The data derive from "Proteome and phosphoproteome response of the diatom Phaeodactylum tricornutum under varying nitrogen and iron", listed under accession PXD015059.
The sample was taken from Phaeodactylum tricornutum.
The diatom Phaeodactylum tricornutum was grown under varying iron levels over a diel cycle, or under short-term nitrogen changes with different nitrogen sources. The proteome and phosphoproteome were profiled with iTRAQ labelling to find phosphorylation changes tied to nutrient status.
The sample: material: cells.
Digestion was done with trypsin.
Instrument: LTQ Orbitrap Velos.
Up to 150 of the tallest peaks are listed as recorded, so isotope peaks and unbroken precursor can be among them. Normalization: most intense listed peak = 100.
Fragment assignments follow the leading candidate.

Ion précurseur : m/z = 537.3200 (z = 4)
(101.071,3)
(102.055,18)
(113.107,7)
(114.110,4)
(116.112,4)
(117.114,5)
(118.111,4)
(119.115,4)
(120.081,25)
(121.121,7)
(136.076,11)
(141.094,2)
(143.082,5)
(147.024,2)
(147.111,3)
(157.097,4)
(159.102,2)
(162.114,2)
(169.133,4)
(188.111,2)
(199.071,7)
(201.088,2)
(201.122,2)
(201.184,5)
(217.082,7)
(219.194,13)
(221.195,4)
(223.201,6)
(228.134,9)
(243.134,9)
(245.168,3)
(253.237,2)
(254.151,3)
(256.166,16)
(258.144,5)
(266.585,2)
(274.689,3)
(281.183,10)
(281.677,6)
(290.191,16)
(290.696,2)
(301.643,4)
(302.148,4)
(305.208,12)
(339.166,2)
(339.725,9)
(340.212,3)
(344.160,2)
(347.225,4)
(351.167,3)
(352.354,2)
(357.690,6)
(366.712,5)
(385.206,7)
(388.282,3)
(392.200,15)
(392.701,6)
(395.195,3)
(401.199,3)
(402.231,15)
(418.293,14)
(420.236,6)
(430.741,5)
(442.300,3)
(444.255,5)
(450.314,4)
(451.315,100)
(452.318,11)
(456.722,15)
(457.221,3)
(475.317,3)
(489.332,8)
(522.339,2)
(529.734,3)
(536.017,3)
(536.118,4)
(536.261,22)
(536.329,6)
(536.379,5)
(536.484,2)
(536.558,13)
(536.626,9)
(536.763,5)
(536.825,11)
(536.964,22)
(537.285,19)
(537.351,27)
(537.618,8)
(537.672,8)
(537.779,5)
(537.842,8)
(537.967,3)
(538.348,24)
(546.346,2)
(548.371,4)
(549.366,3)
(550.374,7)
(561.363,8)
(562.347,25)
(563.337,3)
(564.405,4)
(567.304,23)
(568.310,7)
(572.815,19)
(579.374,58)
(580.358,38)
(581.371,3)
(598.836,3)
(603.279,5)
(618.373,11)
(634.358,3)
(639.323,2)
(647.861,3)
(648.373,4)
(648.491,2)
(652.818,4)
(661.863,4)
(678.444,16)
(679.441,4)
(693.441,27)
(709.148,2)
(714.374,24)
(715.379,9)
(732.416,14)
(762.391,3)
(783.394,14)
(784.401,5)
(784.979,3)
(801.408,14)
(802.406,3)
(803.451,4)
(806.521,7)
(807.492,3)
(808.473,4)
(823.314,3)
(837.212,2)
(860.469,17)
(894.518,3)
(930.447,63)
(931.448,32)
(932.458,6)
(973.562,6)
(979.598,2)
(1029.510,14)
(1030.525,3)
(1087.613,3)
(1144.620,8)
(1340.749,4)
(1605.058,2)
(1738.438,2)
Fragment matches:
451.315 → y1 +K(itraq8)
580.358 → y2 +E
693.441 → y3 +I
347.225 → y3++
806.521 → y4 +I
418.293 → b1 +(itraq8)-I
489.332 → b2 +A
618.373 → b3 +E
732.416 → b4 +N
803.451 → b5 +A
860.469 → b6 +G
973.562 → b7 +I
1144.620 → b9 +NG
1340.749 → b11 +PV
562.347 → y2-H2O
563.337 → y2-NH3
281.677 → y2-H2O++
254.151 → int(GPV)
102.055 → imm(E)
113.107 → reporter
114.110 → reporter
116.112 → reporter
117.114 → reporter
118.111 → reporter
119.115 → reporter
121.121 → reporter
452.318 → y1 isotope
Ranking:
* (itraq8)-IAENAGINGPVIIEK(itraq8): confident, 99%
Calculated monoisotopic mass: 2145.2619 Da | Precursor error: -5.1 ppm | Explained intensity: 28% | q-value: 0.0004 | Taxon: Phaeodactylum tricornutum | Order not fixed by the main ion series: N8-G9, P10-V11